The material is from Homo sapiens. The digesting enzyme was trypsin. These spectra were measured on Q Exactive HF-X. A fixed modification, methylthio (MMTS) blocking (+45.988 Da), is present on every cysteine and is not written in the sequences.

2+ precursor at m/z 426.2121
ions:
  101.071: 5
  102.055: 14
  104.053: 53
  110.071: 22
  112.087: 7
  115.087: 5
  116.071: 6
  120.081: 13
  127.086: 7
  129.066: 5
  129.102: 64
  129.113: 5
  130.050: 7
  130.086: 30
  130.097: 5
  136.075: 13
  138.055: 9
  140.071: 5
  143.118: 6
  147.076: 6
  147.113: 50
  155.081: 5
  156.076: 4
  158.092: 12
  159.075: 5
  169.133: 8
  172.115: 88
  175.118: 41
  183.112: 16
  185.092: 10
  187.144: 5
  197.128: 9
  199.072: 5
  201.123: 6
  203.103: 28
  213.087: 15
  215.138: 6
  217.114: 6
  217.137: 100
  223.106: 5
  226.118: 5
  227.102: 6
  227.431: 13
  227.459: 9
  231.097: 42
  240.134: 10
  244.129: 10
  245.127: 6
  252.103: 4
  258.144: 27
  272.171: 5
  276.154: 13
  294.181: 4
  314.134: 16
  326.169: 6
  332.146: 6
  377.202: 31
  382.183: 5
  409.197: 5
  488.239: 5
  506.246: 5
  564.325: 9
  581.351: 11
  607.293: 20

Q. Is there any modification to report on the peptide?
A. Nope.

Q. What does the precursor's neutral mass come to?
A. The m/z less the proton mass (1.00728), all multiplied by 2, is 850.410 Da.

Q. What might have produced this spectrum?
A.
#1 MITETEK (99%)

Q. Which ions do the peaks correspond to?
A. 102.055: immonium E; 104.053: immonium M; 129.102: y1-H2O; 130.086: y1-NH3; 147.113: y1; 217.137: a2; 245.127: b2; 258.144: y2-H2O; 276.154: y2; 314.134: internal TET-H2O; 332.146: internal TET; 377.202: y3; 488.239: y4-H2O; 506.246: y4; 607.293: y5